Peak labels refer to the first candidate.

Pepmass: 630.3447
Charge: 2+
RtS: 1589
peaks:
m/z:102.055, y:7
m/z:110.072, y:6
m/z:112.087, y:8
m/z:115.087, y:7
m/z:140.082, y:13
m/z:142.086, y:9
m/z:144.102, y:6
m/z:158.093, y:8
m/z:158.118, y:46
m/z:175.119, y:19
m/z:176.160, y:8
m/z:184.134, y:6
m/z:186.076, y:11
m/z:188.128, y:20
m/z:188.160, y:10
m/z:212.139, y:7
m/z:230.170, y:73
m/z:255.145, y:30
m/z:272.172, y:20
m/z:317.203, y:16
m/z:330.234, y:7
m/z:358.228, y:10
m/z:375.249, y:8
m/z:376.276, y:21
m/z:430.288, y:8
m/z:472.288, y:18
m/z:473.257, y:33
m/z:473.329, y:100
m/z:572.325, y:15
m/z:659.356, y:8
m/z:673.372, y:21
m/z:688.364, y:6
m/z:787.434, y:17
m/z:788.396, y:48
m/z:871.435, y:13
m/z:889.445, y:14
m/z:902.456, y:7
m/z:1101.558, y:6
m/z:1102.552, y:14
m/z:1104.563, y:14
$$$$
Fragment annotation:
m/z 175.12: y(1)
m/z 272.17: y(2)
m/z 472.29: y(4)
m/z 688.36: y(6)
m/z 787.43: y(7)
m/z 902.46: y(8)
m/z 358.23: b(1)
m/z 473.26: b(2)
m/z 572.33: b(3)
m/z 659.36: b(4)
m/z 788.40: b(5)
m/z 889.45: b(6)
m/z 158.09: y(1)-NH3
m/z 255.15: y(2)-NH3
m/z 871.44: b(6)-H2O
m/z 330.23: a(1)
m/z 102.06: imm(E)
m/z 112.09: imm(R-NH3)
m/z 230.17: cleaved tag
ID: (tmt)-QDVSETVPR - very strong
Share of listed intensity explained: 50%
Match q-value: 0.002
Stretches of unproven order: none

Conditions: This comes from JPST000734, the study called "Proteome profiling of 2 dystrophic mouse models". Sample species: Mus musculus. Recorded for this sample: strain: C57BL/6 background; material: tibialis anterior muscle; health: mixed: healthy and Duchenne muscular dystrophy models; time: 16 weeks of age; multiplexed genotypes: wild type, mdx, mdx52 (3 mice each); fraction: IEF fraction 32. The enzyme used for digestion was trypsin. Instrument: Q Exactive (fragmentation by HCD).